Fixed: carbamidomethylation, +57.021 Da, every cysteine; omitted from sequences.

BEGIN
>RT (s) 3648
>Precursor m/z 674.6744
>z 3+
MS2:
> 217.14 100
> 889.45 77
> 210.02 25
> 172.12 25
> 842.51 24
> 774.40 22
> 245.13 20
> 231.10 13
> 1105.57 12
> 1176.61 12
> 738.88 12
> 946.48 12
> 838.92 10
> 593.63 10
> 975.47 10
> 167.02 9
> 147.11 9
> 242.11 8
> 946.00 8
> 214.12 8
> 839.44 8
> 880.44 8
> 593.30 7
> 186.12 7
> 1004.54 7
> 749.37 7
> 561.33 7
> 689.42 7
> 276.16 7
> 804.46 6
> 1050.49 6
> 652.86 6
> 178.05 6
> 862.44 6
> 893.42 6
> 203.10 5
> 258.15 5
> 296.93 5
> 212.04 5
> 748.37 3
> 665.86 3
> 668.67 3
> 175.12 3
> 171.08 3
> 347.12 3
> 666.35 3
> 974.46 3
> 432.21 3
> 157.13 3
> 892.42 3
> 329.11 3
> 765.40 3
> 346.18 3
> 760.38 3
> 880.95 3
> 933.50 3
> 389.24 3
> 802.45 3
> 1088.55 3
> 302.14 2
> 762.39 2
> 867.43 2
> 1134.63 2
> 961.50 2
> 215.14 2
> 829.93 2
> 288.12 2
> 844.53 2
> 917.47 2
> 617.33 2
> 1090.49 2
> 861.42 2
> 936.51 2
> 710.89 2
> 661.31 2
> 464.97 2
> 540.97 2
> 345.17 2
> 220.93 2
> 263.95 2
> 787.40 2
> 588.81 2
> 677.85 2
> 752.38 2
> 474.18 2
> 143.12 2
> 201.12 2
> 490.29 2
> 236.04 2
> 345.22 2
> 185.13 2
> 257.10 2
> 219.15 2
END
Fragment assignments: 147.11 y1+ +K | 276.16 y2+ +E | 389.24 y3+ +I | 490.29 y4+ +T | 561.33 y5+ +A | 689.42 y6+ +K | 345.22 y6++ | 804.46 y7+ +D | 933.50 y8+ +E | 1004.54 y9+ +A | 1105.57 y10+ +T | 1176.61 y11+ +A | 588.81 y11++ | 652.86 y12++ +K | 738.88 y14++ +GD | 774.40 y15++ +A | 838.92 y16++ +E | 889.45 y17++ +T | 593.30 y17+++ | 946.00 y18++ +I | 245.13 b2+ +MI | 346.18 b3+ +T | 258.15 y2-H2O+ | 1088.55 y10-NH3+ | 765.40 y15-H2O++ | 829.93 y16-H2O++ | 880.44 y17-H2O++ | 880.95 y17-NH3++ | 217.14 a2+ | 668.67 precursor-H2O+++ | 203.10 internal-TE-CO | 215.14 internal-IT | 231.10 internal-TE | 302.14 internal-TEA
Top candidate: MITEAGDKATAEDKATIEK
How sure: 99%
Matched intensity: 58%
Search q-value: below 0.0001
From protein: Chaperone protein DnaK (dnaK, Q9HV43)
Observed mass: 2021.001 Da
Order not fixed by the main ion series: G6-D7

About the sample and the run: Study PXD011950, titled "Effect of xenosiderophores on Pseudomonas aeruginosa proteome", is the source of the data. The biological material was derived from Pseudomonas aeruginosa PAO1. Sample details: strain: PAO1; material: cell lysate; medium: iron-starvation medium. Proteins were subjected to digestion with trypsin. Measurements were performed with Q Exactive as the instrument.